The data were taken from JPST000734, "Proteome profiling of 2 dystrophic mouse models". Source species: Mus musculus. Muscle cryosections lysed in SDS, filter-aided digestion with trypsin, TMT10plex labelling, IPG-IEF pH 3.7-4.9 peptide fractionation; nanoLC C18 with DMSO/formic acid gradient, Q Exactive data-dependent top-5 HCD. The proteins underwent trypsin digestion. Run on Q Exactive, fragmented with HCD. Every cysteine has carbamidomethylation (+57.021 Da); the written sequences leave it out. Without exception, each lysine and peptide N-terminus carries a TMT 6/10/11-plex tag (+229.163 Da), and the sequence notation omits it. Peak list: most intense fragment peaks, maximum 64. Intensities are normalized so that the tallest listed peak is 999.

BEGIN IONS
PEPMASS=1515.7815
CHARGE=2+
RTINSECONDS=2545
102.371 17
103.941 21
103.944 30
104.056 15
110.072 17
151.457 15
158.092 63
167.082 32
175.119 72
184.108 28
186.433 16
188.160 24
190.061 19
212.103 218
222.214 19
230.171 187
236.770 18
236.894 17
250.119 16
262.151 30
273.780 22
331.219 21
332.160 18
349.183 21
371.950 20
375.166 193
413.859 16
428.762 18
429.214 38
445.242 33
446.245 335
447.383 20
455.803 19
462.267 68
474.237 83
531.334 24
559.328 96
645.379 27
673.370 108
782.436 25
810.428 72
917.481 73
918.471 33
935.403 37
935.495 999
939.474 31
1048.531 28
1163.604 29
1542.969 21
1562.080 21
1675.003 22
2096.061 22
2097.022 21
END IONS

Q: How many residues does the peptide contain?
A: 23 residues.

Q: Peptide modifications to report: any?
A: Nope.

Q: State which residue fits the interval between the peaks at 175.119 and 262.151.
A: The spacing comes out at 87.032. That corresponds to serine (S), residue mass 87.032.

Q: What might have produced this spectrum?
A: TDLNHENLKGGDDLDPNYVLSSR
Probability: 0.99

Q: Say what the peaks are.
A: 175.119 is y1; 262.151 is y2; 349.183 is y3; 462.267 is y4; 935.495 is y8; 1163.604 is y10; 331.219 is b1; 446.245 is b2; 559.328 is b3; 673.370 is b4; 810.428 is b5; 939.474 is b6; 2096.061 is b15; 1048.531 is b15(2+); 158.092 is y1-NH3; 332.160 is y3-NH3; 445.242 is y4-NH3; 917.481 is y8-H2O; 918.471 is y8-NH3; 531.334 is a3; 645.379 is a4; 782.436 is a5; 184.108 is internal-PN-CO; 212.103 is internal-PN; 375.166 is internal-PNY; 474.237 is internal-PNYV; 110.072 is imm H; 230.171 is intact tag